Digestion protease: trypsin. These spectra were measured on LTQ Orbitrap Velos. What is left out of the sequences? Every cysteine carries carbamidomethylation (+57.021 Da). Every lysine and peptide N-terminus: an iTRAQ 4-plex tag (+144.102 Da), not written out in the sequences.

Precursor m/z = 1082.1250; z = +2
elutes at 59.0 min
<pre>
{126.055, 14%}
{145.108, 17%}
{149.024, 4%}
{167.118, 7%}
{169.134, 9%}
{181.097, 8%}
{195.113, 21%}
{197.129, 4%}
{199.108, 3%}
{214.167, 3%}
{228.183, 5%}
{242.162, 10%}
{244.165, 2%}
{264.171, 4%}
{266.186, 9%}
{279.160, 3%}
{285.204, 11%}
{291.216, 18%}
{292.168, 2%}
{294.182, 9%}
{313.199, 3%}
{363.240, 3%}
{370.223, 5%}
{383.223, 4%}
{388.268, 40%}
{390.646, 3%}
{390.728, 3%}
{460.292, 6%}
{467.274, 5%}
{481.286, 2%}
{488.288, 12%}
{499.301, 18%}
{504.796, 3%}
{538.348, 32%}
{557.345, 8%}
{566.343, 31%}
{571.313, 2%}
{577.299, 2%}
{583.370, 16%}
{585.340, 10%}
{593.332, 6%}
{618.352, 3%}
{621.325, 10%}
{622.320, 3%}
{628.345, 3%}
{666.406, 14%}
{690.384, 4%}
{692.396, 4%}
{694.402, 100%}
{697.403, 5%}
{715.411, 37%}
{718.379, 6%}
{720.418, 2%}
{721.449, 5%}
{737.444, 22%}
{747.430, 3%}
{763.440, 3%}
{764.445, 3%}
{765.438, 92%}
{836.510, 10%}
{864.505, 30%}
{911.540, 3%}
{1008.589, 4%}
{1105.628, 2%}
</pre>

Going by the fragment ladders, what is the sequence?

A neutral mass of 2162.235 Da follows from the precursor at m/z 1082.1250 with charge 2+.

From the C-terminus, the y series, with water plus one proton (19.018) as its origin:
y1 291.216: +272.198 = K(+144.10)
y2 388.268: +97.052 = P
y4 618.352: +230.084 = a gap that could be E + T
y5 715.411: +97.059 = P
y7 911.540: +196.129 = a gap that could be P + V
y8 1008.589: +97.049 = P
y9 1105.628: +97.039 = P
Difference between MH+ and the last y ion: 1057.61 = an unresolved gap

b ladder (N-terminus first), start = proton (1.007):
b1 242.162: +241.155 = P with the terminal +144.10
b2 313.199: +71.037 = A
b3 370.223: +57.024 = G
b4 467.274: +97.051 = P
b5 566.343: +99.069 = V
b6 694.402: +128.059 = Q
b7 765.438: +71.036 = A
b8 864.505: +99.067 = V

From b 864.505, y 1105.628 and the neutral mass: 194.12 = possibly P + P

So far the sequence reads PAGPVQAV[194.12]PP[196.129]P[230.084]PK, with masses in place of the unread parts.

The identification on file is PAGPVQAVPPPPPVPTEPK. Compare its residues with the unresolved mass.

PP weighs 194.106, for the gap of 194.12.
PV weighs 196.121, for the gap of 196.129.
TE weighs 230.090, for the gap of 230.084.
Calculated mass 2162.234 Da; observed 2162.235 Da.

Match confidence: 99%
Peaks accounted for: tag ion (145.108), int. PP-CO (167.118), int. PV-CO (169.134), int. PT-H2O (181.097), int. PP (195.113), int. PV (197.129), int. PT (199.108), a(1) (214.167), b(1) (242.162), a(2) (285.204), y(1) (291.216), int. PPP (292.168), int. VPP (294.182), b(2) (313.199), b(3) (370.223), y(2) (388.268), b(4) (467.274), int. PPPPV (488.288), y(3)-H2O (499.301), a(5) (538.348), b(5) (566.343), int. PPPPPV (585.340), y(10)-NH3^2 (593.332), y(4) (618.352), int. PPVPTE (621.325), int. PPVPTE M+1 (622.320), a(6) (666.406), b(6) (694.402), y(5)-H2O (697.403), y(5) (715.411), a(7) (737.444), b(7)-H2O (747.430), b(7) (765.438), a(8) (836.510), b(8) (864.505), y(7) (911.540), y(8) (1008.589), y(9) (1105.628)